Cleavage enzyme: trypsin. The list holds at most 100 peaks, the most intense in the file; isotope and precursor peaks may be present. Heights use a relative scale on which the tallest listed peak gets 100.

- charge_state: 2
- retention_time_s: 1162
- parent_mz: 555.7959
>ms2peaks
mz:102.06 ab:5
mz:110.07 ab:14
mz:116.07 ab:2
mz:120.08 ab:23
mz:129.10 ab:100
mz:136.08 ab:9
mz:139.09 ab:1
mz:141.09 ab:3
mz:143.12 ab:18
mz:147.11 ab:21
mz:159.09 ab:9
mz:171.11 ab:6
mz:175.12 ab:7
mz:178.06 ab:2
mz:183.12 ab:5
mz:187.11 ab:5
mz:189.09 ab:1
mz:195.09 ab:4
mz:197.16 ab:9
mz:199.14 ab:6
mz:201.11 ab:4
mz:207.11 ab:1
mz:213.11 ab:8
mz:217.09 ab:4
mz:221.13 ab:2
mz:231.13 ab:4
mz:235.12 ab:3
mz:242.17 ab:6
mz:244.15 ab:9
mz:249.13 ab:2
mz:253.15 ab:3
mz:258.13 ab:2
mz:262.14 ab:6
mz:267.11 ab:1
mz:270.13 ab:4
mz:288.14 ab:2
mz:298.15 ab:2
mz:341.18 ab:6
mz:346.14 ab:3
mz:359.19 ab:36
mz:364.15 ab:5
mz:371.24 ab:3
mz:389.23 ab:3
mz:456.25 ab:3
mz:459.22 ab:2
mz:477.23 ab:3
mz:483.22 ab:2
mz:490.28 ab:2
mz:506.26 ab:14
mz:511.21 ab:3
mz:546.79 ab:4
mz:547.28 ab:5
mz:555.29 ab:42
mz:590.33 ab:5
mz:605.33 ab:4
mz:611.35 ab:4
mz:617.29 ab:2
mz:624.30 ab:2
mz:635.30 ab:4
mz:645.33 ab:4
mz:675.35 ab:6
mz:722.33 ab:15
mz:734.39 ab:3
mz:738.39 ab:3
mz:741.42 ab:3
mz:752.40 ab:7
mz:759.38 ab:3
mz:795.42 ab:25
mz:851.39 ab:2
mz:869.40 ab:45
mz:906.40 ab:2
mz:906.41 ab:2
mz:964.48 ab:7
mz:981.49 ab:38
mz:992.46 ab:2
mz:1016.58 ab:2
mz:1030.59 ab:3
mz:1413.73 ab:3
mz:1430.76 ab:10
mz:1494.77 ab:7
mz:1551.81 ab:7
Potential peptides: {"KLFSEFPDK": "99%"}
Mods: none
Chemical formula: C53H79N11O15
Error: +1.4 ppm
Intensity explained: 47%
Bonds covered: 7 of 8
Precursor neutral mass: 1109.577 Da
Explained peaks: 129.10 is y1-18 | 869.40 is y7 | 359.19 is y3 | 120.08 is immonium F | 147.11 is y1 | 722.33 is y6 | 506.26 is y4 | 752.40 is b6 | 964.48 is b8 | 262.14 is y2 | 341.18 is y3-18 | 547.28 is parent-17^2 | 364.15 is int FSE | 546.79 is parent-18^2 | 605.33 is b5 | 635.30 is y5 | 734.39 is b6-18 | 346.14 is int FSE-18 | 477.23 is int LFSE | 851.39 is y7-18 | 617.29 is y5-18